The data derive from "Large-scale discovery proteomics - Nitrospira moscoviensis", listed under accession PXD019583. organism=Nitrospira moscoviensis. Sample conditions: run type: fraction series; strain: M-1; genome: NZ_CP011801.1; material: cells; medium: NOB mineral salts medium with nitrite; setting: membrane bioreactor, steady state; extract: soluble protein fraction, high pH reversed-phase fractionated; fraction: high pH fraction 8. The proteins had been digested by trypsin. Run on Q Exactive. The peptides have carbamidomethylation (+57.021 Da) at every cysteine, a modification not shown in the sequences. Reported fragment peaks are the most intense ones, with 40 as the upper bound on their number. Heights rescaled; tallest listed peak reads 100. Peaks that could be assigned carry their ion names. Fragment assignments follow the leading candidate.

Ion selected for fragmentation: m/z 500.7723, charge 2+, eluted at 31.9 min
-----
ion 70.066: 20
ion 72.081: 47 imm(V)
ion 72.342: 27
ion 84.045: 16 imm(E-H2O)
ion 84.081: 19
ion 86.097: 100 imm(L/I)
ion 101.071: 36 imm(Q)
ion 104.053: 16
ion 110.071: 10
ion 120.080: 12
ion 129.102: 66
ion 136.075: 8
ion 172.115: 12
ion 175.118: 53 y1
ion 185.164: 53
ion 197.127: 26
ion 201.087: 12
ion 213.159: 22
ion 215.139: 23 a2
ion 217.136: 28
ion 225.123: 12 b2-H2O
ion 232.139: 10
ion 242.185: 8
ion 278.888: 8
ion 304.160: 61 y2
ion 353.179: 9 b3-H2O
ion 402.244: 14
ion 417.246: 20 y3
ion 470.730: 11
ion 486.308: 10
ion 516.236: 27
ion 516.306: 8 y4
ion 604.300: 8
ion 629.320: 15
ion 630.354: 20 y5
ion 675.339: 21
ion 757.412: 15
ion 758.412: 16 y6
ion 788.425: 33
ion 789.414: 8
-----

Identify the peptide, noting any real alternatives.
1. ELQNVIER - near certain, 99%

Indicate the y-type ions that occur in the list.
y1, y2, y3, y4, y5 and y6.

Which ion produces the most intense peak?
m/z 86.097 = imm(L/I); the immonium ion of leucine or isoleucine.